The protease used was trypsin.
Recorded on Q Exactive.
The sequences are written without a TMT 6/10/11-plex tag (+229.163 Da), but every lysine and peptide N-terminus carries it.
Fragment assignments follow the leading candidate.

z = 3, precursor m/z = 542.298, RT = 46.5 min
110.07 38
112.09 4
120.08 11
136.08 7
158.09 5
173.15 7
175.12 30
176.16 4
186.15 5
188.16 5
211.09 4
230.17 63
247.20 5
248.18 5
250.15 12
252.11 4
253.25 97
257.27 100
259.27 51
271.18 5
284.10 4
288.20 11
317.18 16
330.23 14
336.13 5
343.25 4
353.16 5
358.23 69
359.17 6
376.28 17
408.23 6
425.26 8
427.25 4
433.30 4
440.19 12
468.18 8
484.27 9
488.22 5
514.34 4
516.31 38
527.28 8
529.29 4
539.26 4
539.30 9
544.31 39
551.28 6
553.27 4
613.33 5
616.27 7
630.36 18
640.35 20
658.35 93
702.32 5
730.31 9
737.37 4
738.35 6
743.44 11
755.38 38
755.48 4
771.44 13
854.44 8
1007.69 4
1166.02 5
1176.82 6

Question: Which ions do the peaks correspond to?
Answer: [(175.12, "y1 +R"), (288.20, "y2 +L"), (425.26, "y3 +H"), (539.30, "y4 +N"), (640.35, "y5 +T"), (755.38, "y6 +D"), (854.44, "y7 +V"), (484.27, "y8^2 +L"), (358.23, "b1 +Q"), (544.31, "b2 +W"), (658.35, "b3 +N"), (771.44, "b4 +L"), (158.09, "y1-NH3"), (271.18, "y2-NH3"), (408.23, "y3-NH3"), (737.37, "y6-H2O"), (738.35, "y6-NH3"), (527.28, "b2-NH3"), (330.23, "a1"), (516.31, "a2"), (630.36, "a3"), (743.44, "a4"), (252.11, "int(NH)"), (353.16, "int(TNH)"), (468.18, "int(DTNH)"), (110.07, "H immonium"), (112.09, "R-NH3 immonium"), (230.17, "tag ion")]

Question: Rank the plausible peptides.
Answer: QWNLVDTNHLR
Reliability: 99%

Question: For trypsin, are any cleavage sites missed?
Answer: Missed cleavages: none.

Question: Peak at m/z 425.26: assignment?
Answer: Ion: y3. m/z: 425.26. Corresponds to the last 3 residues (HLR), charge 1+.